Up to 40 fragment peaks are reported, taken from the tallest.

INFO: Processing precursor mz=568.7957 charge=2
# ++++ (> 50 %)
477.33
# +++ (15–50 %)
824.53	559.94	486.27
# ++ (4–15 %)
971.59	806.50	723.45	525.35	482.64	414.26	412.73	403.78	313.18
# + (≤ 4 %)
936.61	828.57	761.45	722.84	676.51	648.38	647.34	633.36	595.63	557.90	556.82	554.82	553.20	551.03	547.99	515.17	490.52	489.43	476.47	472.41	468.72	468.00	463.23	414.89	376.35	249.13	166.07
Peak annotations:
* 313.18 = y2 +FF
* 414.26 = y3 +T
* 489.43 = b3 +[TMT6plex]-TGT
* 723.45 = b5 +AY
* 824.53 = b6 +T
* 971.59 = b7 +F
* 472.41 = b3-NH3
* 806.50 = y7 or b6-H2O
* 559.94 = parent-H2O++
* 490.52 = b3 isotope
Peptide call: [TMT6plex]-TGTAYTFF
Est. probability: 0.99
PTMs: a TMT 6/10/11-plex tag on the N-terminus | Theoretical neutral mass: 1135.5753 Da | Mass error: +1.4 ppm | Intensity explained: 35% | From protein: Probable ATP-dependent RNA helicase DDX5 (DDX5, P17844) | Location: 438-445 | Species: Homo sapiens | Order taken from the database: T1-T3, A4-Y5

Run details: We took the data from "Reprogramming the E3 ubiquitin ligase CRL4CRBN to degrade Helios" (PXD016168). Organism(s): Homo sapiens. Conditions of this sample: run type: fraction series; strain: Jurkat; material: cells; health: T-cell acute lymphoblastic leukemia cell line; time: 4 hours; tmt channels: vehicle (DMSO) x3, ALV1 1 µM, ALV2 1 µM; fraction: 11. Digestion of the proteins employed trypsin. The mass spectrometer used was Orbitrap Fusion Lumos, with CID as the fragmentation method. Fragment masses are of low resolution, good to about 0.5 m/z.